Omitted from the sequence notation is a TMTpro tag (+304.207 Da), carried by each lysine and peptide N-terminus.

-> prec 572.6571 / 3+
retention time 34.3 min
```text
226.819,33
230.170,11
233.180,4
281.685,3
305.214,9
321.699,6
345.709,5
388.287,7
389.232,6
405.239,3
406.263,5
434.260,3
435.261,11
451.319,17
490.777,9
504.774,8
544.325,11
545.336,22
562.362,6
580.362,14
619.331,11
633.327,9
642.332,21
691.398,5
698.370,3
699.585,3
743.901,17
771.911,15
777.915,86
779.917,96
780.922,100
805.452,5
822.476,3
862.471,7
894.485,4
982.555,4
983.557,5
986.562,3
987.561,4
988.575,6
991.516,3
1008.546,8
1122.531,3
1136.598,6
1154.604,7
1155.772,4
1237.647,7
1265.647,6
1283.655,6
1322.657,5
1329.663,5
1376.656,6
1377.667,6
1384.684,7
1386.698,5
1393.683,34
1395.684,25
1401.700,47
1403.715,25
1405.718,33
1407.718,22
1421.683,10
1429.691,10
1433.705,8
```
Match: TRPYGEQEK - 99%
Monoisotopic mass: 1714.9499 Da; Error: -0.3 ppm; Share of listed intensity explained: 18%; Cleavages seen: 6 of 8; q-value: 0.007; Precursor neutral mass: 1714.949 Da; Termini: one end was not made by the enzyme; Residues whose order the peaks leave open: P3-Y4, G5-E6
Ion assignments:
mz,ion
281.685,b2++
305.214,cleaved tag
321.699,b3-NH3++
345.709,y3-H2O++
406.263,b1+
451.319,y1+
504.774,b6++
545.336,b2-NH3+
562.362,b2+
580.362,y2+
633.327,b8++
691.398,y3-NH3+
805.452,b4-NH3+
822.476,b4+
862.471,b5-NH3+
894.485,y5+
991.516,b6-NH3+
1008.546,b6+
1136.598,b7+
1154.604,y7+
1237.647,a8+
1265.647,b8+

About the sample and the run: Protease: trypsin. Data acquired on Orbitrap Fusion Lumos.